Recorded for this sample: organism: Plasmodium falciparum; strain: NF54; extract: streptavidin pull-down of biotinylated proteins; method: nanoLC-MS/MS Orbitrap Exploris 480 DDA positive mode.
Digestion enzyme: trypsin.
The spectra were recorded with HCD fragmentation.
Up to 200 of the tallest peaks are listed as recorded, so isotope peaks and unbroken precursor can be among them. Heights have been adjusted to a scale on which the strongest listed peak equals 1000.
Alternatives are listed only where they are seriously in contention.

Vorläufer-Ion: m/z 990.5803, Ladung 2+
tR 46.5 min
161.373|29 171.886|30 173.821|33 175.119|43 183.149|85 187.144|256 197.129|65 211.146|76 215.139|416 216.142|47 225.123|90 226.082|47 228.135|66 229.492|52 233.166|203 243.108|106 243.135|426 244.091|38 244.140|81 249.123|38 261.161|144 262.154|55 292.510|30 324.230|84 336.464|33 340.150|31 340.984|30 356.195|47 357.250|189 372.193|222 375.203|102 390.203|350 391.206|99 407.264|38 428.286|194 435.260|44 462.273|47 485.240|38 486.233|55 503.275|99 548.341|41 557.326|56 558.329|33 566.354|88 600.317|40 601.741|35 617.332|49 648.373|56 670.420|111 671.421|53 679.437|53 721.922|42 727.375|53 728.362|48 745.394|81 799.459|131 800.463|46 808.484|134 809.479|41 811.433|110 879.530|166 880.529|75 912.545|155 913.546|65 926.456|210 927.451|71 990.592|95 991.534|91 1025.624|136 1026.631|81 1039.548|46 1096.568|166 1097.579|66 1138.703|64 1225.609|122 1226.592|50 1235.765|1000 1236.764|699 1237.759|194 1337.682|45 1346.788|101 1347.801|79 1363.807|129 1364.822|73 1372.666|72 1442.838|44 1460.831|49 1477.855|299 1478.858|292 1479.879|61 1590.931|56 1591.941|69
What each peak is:
357.250	y3 +PIK
428.286	y4 +A
557.326	y5 +E
670.420	y6 +L
799.459	y7 +E
912.545	y8 +L
1025.624	y9 +L
1138.703	y10 +I
1235.765	y11 +P
1363.807	y12 +Q
1477.855	y13 +N
1590.931	y14 +L
243.135	b2 +EI
390.203	b3 +F
617.332	b5 +LN
745.394	b6 +Q
1346.788	y12-NH3
1460.831	y13-NH3
225.123	b2-H2O
372.193	b3-H2O
727.375	b6-H2O
728.362	b6-NH3
215.139	a2
183.149	int(PI-CO)
211.146	int(PI)
228.135	int(LN)
233.166	int(IF-CO)
243.108	int(NQ)
261.161	int(IF)
324.230	int(PIL)
356.195	int(LNQ)
375.203	int(FLN)
566.354	int(PILLE)
679.437	int(PILLEL)
216.142	a2 isotope
244.140	b2 isotope
391.206	b3 isotope
558.329	y5 isotope
671.421	y6 isotope
800.463	y7 isotope
913.546	y8 isotope
1026.631	y9 isotope
1236.764	y11 isotope
1237.759	y11 2nd isotope
1347.801	y12-NH3 isotope
1364.822	y12 isotope
1478.858	y13 isotope
1591.941	y14 isotope
Candidate peptides:
1) EIFLNQPILLELEAPIK, probability 0.99
Elemental formula: C94H154N20O26
Monoisotopic mass: 1979.1343 Da
Precursor error: +5.9 ppm
Share of listed intensity explained: 71%
Measured neutral mass: 1979.146 Da